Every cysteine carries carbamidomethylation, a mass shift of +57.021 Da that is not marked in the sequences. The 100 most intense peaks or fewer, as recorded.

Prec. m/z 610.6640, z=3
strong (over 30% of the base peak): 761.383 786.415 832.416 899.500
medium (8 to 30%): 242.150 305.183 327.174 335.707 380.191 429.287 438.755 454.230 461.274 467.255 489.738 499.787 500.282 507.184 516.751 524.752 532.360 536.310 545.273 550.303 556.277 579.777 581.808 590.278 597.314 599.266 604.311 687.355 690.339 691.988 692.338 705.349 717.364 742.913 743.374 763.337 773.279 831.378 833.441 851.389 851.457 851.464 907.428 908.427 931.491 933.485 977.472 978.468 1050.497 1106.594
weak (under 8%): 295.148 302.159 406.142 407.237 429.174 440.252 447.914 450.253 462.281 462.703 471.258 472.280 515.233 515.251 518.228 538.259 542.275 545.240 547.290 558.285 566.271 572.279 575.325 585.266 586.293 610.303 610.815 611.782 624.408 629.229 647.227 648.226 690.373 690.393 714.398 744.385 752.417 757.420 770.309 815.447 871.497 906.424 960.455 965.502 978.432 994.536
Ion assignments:
y3 +GTK 305.183
y5 +GV 461.274
y7 +ND 690.339
y8 +A 761.383
y9 +A 832.416
y10 +V 931.491
b7 687.355
b8 +V 786.415
b9 +L 899.500
b9++ 450.253
b10++ +V 499.787
y6-H2O 558.285
y8-H2O 743.374
b6-H2O 572.279
b15-NH3++ 705.349
b18-H2O++ 833.441
int VAA 242.150
int KDPV 440.252
y5 iso1 462.281
ID: AAGFKDPVLVAANDGVGTK
How sure: 0.99
Also possible: none
Modified residues: none
Monoisotopic mass: 1828.9683 Da
Mass error: +1.0 ppm
Bond coverage: 8 of 18
Species: Brucella abortus

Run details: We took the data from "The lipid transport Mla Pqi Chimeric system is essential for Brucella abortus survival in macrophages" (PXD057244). Organism(s): Brucella abortus. Cells lysed with DDM buffer and sonicated; avidin blocking; MpcA-StrepTag affinity purification on MagStrep XT beads; FASP tryptic digestion; LC-MS/MS on a timsTOF Pro. Conditions of this sample: material: cell lysate; extract: Strep-tag affinity pull-down of MpcA (MagStrep XT beads). Enzymatic digestion was performed using trypsin. Spectra from timsTOF Pro.